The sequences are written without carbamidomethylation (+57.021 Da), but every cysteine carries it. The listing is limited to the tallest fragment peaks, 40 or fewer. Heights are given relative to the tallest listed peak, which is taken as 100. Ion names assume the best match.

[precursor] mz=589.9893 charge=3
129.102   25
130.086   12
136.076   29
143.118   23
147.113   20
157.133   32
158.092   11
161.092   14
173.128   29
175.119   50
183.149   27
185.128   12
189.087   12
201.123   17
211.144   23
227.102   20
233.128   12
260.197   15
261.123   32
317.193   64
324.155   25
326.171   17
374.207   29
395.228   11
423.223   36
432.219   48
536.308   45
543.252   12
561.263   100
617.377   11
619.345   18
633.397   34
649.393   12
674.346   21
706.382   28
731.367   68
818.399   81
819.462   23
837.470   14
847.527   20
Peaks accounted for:
175.119,y1+
317.193,y3+
432.219,y4+
561.263,y5+
674.346,y6+
731.367,y7+
818.399,y8+
211.144,b2+
536.308,b5+
649.393,b6+
837.470,b8+
158.092,y1-NH3+
543.252,y5-H2O+
819.462,b8-H2O+
183.149,a2+
161.092,int. TS-CO
173.128,int. SL-CO
189.087,int. TS
201.123,int. SL
227.102,int. PE
324.155,int. PPE
326.171,int. PEV
423.223,int. PPEV
Peptide: IPPEVLTSLSGIEDAAR
How sure: firm
Alternative assignments: none close
Mods: none; Chemical formula: C77H130N20O27; Error: +2.6 ppm; Explained intensity: 68%; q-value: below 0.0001; Species: Aliivibrio salmonicida; Measured neutral mass: 1766.946 Da; Residues the ladder does not order: I1-P2, P3-V5, T7-S8

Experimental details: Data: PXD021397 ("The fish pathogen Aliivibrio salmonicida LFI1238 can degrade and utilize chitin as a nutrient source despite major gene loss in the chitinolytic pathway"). This one is from Aliivibrio salmonicida LFI1238. The sample: strain: LFI1238; medium: minimal medium with 1% beta-chitin as sole carbon source; time: mid-exponential phase. The digesting enzyme was trypsin. The instrument in this experiment was Q Exactive; ions were fragmented by HCD.